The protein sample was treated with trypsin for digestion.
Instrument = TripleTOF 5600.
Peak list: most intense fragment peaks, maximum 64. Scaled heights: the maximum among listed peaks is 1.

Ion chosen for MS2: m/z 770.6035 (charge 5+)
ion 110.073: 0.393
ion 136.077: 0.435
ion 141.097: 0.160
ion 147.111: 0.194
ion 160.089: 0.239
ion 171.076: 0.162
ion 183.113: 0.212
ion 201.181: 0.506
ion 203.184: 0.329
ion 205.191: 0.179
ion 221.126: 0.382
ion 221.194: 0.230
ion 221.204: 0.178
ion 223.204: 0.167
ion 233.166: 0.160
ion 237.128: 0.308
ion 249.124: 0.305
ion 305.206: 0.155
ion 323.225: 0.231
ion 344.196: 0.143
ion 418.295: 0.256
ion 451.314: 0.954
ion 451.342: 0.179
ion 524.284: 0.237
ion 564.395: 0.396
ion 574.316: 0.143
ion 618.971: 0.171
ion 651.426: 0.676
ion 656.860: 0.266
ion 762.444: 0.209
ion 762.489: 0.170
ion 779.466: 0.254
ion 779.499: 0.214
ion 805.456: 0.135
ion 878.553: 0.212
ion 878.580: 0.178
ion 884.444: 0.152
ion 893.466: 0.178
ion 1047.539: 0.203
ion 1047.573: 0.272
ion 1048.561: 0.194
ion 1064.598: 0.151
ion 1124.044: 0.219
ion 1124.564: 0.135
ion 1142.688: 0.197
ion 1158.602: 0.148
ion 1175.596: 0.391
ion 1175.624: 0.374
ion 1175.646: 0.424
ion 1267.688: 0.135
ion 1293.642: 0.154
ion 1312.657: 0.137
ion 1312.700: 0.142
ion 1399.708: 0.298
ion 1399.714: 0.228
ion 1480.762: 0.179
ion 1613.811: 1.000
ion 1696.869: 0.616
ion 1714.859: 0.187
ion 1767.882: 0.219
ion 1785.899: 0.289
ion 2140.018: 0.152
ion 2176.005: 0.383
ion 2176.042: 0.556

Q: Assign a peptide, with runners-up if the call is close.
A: (itraq8)-SRQELEQHSVDTASTSDAVTFITYVQSLK(itraq8) [very high]

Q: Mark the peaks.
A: 1613.811 b(11), 451.314 y(1), 651.426 y(3), 1696.869 b(12)-H2O, 2176.042 b(17), 136.077 Y immonium, 564.395 y(2), 110.073 H immonium, 221.126 int TF-CO, 1175.624 b(7), 249.124 int TF, 1785.899 b(13), 1047.573 b(6), 656.860 b(8)(2+), 524.284 b(6)(2+), 1399.714 b(9), 1124.044 b(18)(2+), 1767.882 b(13)-H2O, 779.499 y(4), 878.553 y(5), 1142.688 y(7), 1714.859 b(12), 1480.762 b(10)-H2O, 893.466 b(13)(2+), 884.444 b(13)-H2O(2+), 1158.602 b(7)-NH3, 1312.700 b(8), 805.456 b(4)

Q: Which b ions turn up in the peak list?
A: b4, b6, b7, b8, b9, b11, b12, b13, b17 and b18.